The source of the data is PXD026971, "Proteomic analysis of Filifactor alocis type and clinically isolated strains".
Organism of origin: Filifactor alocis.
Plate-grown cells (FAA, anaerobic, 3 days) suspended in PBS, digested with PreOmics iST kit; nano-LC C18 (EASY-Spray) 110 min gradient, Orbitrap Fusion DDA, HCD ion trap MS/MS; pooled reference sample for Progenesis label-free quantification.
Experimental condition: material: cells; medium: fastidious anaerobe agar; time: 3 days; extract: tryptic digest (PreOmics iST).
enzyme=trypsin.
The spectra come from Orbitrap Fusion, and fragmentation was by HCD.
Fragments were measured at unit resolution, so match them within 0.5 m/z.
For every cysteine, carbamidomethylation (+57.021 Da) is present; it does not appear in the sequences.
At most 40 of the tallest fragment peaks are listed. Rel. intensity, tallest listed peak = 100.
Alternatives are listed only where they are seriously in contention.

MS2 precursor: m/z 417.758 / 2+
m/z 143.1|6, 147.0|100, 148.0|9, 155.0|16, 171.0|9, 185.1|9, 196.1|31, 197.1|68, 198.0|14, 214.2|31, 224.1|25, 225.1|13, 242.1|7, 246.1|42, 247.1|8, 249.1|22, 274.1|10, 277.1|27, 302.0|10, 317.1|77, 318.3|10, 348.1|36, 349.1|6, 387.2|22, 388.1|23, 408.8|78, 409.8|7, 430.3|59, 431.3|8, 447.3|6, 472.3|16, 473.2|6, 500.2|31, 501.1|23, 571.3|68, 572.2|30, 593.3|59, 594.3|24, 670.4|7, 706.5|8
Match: QLYLAVK
ID confidence: 0.99
Modified residues: none
Matched intensity: 63%
Protein match: Pyruvate, phosphate dikinase (ppdK, D6GPQ7)
Protein's organism: Filifactor alocis
Measured neutral mass: 833.501 Da
Order not shown by the fragments: none
What each peak is: 147.0 y1, 246.1 y2, 317.1 y3, 430.3 y4, 593.3 y5, 706.5 y6, 242.1 b2, 224.1 b2-H2O, 387.2 b3-H2O, 388.1 b3-NH3, 571.3 b5-H2O, 670.4 b6-H2O, 214.2 a2, 408.8 parent-H2O++, 431.3 y4 isotope, 572.2 b5-H2O isotope, 594.3 y5 isotope